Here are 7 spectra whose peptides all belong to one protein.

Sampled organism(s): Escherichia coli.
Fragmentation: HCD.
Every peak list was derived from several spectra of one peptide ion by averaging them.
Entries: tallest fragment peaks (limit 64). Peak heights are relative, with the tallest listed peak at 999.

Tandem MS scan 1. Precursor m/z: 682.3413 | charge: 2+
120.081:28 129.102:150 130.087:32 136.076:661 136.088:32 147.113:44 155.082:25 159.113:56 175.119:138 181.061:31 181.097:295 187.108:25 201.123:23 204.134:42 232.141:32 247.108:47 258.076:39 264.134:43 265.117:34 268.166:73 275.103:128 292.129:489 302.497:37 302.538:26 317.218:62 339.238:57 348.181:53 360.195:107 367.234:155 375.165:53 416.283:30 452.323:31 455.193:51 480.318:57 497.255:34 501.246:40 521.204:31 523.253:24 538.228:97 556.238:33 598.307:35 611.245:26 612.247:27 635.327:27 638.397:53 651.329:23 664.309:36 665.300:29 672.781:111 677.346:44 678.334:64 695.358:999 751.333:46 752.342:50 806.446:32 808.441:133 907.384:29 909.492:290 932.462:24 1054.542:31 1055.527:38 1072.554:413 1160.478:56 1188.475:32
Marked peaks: 695.358 y6 | 136.076 imm Y | 292.129 b2 | 1072.554 y9 | 909.492 y8 | 175.119 y1 | 808.441 y7 | 275.103 b2-NH3 | 360.195 y3 | 538.228 b4-H2O | 678.334 y6-NH3 | 348.181 y6++ | 455.193 b3 | 247.108 int. YT-H2O | 677.346 y6-H2O | 264.134 a2 | 1055.527 y9-NH3 | 598.307 y5 | 497.255 y4 | 265.117 int. YT | 556.238 b4 | 232.141 y2 | 1054.542 y9-H2O
Best candidate: YQYTIPTHQGR
Estimated probability: 99%

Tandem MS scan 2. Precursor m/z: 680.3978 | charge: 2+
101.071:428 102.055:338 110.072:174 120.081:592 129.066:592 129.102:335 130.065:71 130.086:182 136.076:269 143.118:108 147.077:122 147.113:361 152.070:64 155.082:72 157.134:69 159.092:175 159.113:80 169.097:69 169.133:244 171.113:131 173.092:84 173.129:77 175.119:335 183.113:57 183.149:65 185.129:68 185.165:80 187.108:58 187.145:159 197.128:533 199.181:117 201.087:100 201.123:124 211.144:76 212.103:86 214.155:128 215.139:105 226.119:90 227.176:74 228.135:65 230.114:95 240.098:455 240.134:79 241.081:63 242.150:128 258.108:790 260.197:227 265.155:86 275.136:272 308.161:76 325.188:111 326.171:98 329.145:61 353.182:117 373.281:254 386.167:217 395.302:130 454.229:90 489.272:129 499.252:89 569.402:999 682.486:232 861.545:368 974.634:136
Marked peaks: 569.402 y5 | 258.108 b3 | 129.066 b2 | 197.128 int. PV | 240.098 b3-H2O | 101.071 a2 | 861.545 y7 | 147.113 y1 | 102.055 imm E | 129.102 y1-H2O | 136.076 imm Y | 373.281 y3 | 169.133 int. PV-CO | 682.486 y6 | 260.197 y2 | 386.167 b4 | 130.086 y1-NH3 | 974.634 y8 | 489.272 int. Y(ox)IPV | 214.155 int. QI-CO | 242.150 int. QI | 199.181 int. LI-CO | 201.087 int. AE | 230.114 a3 | 499.252 b5 | 173.092 int. AE-CO | 211.144 int. IP | 227.176 int. LI | 183.149 int. IP-CO | 329.145 int. AEQ
Best candidate: GAEQIY(ox)IPVLIK
Estimated probability: 99%

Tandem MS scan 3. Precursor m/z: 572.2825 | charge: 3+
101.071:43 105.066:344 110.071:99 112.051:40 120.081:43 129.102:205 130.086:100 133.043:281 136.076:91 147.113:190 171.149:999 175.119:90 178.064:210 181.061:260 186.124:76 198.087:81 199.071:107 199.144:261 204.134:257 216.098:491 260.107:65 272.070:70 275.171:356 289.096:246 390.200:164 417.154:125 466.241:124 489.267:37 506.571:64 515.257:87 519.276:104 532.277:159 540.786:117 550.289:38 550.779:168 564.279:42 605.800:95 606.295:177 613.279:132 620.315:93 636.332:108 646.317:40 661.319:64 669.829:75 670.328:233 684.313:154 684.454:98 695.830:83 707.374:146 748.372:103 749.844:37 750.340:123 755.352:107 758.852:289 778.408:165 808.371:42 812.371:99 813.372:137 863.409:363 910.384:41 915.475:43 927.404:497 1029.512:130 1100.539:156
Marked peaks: 171.149 a2 | 275.171 y3 | 758.852 y15++ | 133.043 imm C(cam) | 199.144 b2 | 204.134 y2 | 289.096 int. C(cam)Q | 670.328 y14-NH3++ | 129.102 y1-H2O | 147.113 y1 | 606.295 y13-NH3++ | 550.779 y12++ | 778.408 y8 | 390.200 y4 | 1100.539 y12 | 707.374 y7 | 1029.512 y11 | 417.154 int. C(cam)QQ | 750.340 y15-NH3++ | 636.332 y6 | 130.086 y1-NH3 | 110.071 imm H | 605.800 y13-H2O++ | 515.257 y11++ | 186.124 y2-H2O | 669.829 y14-H2O++ | 260.107 int. VC(cam) | 101.071 imm Q | 120.081 imm F | 915.475 y9 | 749.844 y15-H2O++ | 489.267 y5
Best candidate: VVC(cam)QQAGGHAAFVDAGK
Estimated probability: 99%

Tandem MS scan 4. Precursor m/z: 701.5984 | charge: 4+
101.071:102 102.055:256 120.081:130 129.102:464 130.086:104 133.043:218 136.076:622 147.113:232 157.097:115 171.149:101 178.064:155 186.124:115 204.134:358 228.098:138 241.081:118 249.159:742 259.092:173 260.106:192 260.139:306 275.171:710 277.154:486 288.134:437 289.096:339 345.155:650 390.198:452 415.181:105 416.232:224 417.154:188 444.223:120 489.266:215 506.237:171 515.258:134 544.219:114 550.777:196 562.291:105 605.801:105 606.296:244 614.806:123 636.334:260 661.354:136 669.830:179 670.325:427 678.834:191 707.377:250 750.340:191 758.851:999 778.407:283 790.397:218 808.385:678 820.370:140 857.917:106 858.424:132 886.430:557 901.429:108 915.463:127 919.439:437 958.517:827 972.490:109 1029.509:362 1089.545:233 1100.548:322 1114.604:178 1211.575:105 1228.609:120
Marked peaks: 758.851 y15++ | 249.159 a2 | 275.171 y3 | 808.385 y16++ | 136.076 imm Y | 886.430 y18++ | 277.154 b2 | 129.102 y1-H2O | 390.198 y4 | 919.439 b8 | 670.325 y14-NH3++ | 1029.509 y11 | 204.134 y2 | 289.096 int. C(cam)Q | 1100.548 y12 | 778.407 y8 | 636.334 y6 | 102.055 imm E | 707.377 y7 | 606.296 y13-NH3++ | 1089.545 b10 | 147.113 y1 | 790.397 b7 | 133.043 imm C(cam) | 489.266 y5 | 550.777 y12++ | 260.106 int. VC(cam) | 678.834 y14++ | 750.340 y15-NH3++ | 417.154 int. C(cam)QQ | 669.830 y14-H2O++ | 259.092 int. EE | 506.237 y15+++ | 661.354 b6 | 515.258 y11++ | 858.424 y17++ iso1 | 120.081 imm F | 915.463 y9 | 614.806 y13++ | 1228.609 y13 | 241.081 int. EE-H2O | 186.124 y2-H2O | 157.097 int. GV | 972.490 y10 | 901.429 b8-H2O | 857.917 y17++ | 415.181 int. DGLE | 605.801 y13-H2O++ | 1211.575 y13-NH3 | 130.086 y1-NH3 | 101.071 imm Q
Best candidate: YLVDGLEEIGVVC(cam)QQAGGHAAFVDAGK
Estimated probability: 99%

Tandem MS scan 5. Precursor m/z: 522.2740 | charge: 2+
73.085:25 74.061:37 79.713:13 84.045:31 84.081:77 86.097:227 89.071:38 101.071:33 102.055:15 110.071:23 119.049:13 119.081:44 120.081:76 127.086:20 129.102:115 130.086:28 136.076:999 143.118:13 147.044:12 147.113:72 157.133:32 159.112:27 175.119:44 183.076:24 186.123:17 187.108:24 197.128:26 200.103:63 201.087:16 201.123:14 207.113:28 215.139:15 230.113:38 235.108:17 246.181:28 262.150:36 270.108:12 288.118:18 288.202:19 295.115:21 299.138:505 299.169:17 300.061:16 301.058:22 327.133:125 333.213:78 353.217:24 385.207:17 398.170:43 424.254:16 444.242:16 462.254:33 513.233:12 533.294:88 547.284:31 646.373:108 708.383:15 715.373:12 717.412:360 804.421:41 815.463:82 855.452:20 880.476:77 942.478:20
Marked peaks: 136.076 imm Y | 299.138 a2 | 717.412 y7 | 86.097 imm L/I | 327.133 b2 | 129.102 y1-H2O | 646.373 y6 | 533.294 y5 | 333.213 y3 | 880.476 y8 | 84.081 imm K-NH3 | 147.113 y1 | 398.170 b3 | 462.254 y4 | 84.045 imm E-H2O | 207.113 int. YA-CO | 130.086 y1-NH3 | 246.181 y2 | 159.112 int. SV-CO | 183.076 int. AE-H2O | 187.108 int. SV | 288.118 int. AES | 235.108 int. YA | 385.207 int. ALAE | 201.087 int. AE | 444.242 y4-H2O | 102.055 imm E | 270.108 int. AES-H2O
Best candidate: YYALAESVK
Estimated probability: 99%

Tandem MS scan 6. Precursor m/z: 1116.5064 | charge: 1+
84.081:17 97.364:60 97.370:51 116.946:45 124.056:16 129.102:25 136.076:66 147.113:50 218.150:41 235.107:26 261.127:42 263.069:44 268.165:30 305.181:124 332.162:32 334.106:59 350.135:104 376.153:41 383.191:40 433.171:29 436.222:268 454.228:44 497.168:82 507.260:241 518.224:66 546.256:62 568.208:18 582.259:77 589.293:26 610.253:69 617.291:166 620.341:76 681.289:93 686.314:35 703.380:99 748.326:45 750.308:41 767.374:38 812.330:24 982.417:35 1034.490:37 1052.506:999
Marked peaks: 1052.506 parent-CH4SO | 436.222 y4 | 507.260 y5 | 617.291 b6-CH4SO | 305.181 y3 | 350.135 b3 | 703.380 y7-CH4SO | 681.289 b6 | 497.168 b4 | 582.259 a5 | 620.341 y6 | 610.253 b5 | 136.076 imm Y | 546.256 b5-CH4SO | 334.106 int. ADM(ox) | 147.113 y1 | 748.326 b7-CH4SO | 376.153 int. DM(ox)L | 218.150 y2 | 767.374 y7 | 332.162 int. M(ox)LA | 433.171 b4-CH4SO | 235.107 b2 | 129.102 y1-H2O | 812.330 b7 | 84.081 imm K-NH3
Best candidate: YADM(ox)LAMSAK
Estimated probability: 99%

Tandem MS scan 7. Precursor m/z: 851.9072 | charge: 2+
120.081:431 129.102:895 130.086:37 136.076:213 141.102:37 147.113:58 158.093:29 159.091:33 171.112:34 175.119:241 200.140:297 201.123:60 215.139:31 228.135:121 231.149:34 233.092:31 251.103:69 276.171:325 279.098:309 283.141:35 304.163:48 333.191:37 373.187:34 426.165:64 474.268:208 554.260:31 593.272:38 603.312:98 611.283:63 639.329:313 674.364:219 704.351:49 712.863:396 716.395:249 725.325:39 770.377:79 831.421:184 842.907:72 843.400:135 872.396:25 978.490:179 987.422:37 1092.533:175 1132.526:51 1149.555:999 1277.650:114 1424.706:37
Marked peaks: 1149.555 y10 | 120.081 imm F | 712.863 y12++ | 276.171 int. FK | 639.329 y11++ | 279.098 b2 | 716.395 y6 | 175.119 y1 | 136.076 imm Y | 474.268 y4 | 831.421 y7 | 978.490 y8 | 1092.533 y9 | 843.400 parent-NH3++ | 1277.650 y11 | 603.312 y5 | 770.377 y13++ | 842.907 parent-H2O++ | 251.103 a2 | 426.165 b3 | 611.283 b5 | 1132.526 y10-NH3 | 704.351 y12-NH3++ | 304.163 y2 | 725.325 b6 | 593.272 b5-H2O | 333.191 int. FKG | 987.422 b8 | 1424.706 y12 | 171.112 int. GL | 554.260 b4 | 158.093 y1-NH3 | 872.396 b7
Best candidate: YDFKGNFDLEGLER
Estimated probability: 99%

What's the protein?
Tryptophanase (tnaA, P0A853).

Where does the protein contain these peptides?
YYALAESVK (80-88), YQYTIPTHQGR (93-103), GAEQIYIPVLIK (104-115), YDFKGNFDLEGLER (165-178), YADMLAMSAK (260-269), YLVDGLEEIGVVCQQAGGHAAFVDAGK (340-366), VVCQQAGGHAAFVDAGK (350-366).

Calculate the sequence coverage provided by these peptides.
The peptides include 83 of the 471 residues of the protein (18%).